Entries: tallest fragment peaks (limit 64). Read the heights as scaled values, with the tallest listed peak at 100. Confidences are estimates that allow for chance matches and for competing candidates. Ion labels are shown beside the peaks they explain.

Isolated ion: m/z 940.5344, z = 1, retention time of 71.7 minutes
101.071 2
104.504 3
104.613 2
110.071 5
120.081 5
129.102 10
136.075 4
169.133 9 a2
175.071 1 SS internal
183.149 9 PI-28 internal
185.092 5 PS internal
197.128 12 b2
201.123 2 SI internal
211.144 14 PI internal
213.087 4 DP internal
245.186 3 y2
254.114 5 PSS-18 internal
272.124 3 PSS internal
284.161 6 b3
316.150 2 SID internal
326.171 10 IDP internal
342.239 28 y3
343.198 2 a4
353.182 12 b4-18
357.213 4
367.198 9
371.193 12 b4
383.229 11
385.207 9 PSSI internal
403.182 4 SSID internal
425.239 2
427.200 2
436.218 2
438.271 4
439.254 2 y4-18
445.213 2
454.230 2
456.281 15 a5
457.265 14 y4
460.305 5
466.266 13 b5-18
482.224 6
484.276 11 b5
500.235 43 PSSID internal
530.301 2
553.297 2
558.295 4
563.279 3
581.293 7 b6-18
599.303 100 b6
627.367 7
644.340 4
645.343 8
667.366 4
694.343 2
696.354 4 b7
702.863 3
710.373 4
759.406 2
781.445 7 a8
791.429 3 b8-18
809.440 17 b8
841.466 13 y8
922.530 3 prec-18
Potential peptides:
- VPSSIDPIL (confidence 99%)
Mods: none
Elemental formula: C43H73N9O14
Theoretical neutral mass: 939.5277 Da
Share of listed intensity explained: 77%
Backbone bonds with an ion: 8 of 8
Measured neutral mass: 939.527 Da
Residues whose order the peaks leave open: none

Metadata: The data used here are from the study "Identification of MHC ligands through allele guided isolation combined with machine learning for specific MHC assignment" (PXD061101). Biological source: Homo sapiens. Digestion enzyme: none used. The peptide ions were fragmented by HCD; the mass spectrometer was Q Exactive.